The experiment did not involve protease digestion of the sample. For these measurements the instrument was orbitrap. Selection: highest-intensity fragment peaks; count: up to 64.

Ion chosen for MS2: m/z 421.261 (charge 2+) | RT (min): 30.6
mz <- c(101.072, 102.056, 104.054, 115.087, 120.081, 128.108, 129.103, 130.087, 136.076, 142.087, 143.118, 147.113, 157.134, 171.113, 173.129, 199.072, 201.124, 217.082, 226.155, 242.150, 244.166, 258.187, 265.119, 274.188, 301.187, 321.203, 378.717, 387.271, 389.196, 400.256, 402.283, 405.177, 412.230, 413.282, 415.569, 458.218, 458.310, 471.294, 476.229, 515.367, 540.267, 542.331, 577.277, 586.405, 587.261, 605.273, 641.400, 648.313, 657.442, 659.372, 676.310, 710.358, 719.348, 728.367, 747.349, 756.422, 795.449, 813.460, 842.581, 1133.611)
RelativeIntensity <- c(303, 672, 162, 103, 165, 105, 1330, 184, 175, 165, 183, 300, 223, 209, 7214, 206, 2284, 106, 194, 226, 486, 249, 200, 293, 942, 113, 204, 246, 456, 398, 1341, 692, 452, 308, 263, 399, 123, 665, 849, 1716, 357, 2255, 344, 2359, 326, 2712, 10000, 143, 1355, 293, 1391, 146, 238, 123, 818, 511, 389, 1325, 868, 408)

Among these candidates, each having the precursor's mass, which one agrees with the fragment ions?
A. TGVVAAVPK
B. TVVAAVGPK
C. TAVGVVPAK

Choice B (TVVAAVGPK). Ion types: b and y; matched: 2 for A, 9 for B and 1 for C.

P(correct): 99%
Fragment assignments: {"147.113": "y1", "244.166": "y2", "301.187": "y3", "400.256": "y4", "471.294": "y5", "542.331": "y6", "641.400": "y7", "321.203": "y7²⁺", "201.124": "b2", "129.103": "y1-H2O", "130.087": "y1-NH3", "226.155": "y2-H2O", "173.129": "a2", "143.118": "internal VA-CO", "171.113": "internal VA", "242.150": "internal VAA"}
Likely also present: RTMSEAALVRK, charge 3, m/z 421.24; its peaks: b3 389.196, y3 402.283, b4 476.229, y4 515.367, y5 586.405, b5 605.273, y6 657.442, b6 676.310, b7 747.349